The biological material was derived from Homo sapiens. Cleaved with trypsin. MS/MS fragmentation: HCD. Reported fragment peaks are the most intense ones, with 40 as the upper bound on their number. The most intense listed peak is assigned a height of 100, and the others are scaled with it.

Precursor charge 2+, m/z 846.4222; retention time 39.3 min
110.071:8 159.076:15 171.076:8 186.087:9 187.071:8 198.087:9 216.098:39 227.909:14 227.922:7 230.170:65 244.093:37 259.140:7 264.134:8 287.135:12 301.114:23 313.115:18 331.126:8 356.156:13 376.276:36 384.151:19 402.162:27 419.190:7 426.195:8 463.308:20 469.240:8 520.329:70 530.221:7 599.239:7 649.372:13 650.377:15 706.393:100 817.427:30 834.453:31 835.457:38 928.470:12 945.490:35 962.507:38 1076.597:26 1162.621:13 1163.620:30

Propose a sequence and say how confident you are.
TGGADQSLQQGEGSK(tmt) (confidence 99%)

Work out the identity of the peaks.
376.276  y1
463.308  y2
520.329  y3
649.372  y4
706.393  y5
834.453  y6
962.507  y7
1162.621  y9
159.076  b2
216.098  b3
287.135  b4
402.162  b5
530.221  b6
817.427  y6-NH3
945.490  y7-NH3
198.087  b3-H2O
384.151  b5-H2O
599.239  b7-H2O
259.140  a4
186.087  internal-QG
187.071  internal-AD
244.093  internal-DQ
301.114  internal-GGAD
313.115  internal-DQS-H2O
331.126  internal-DQS
230.170  tag ion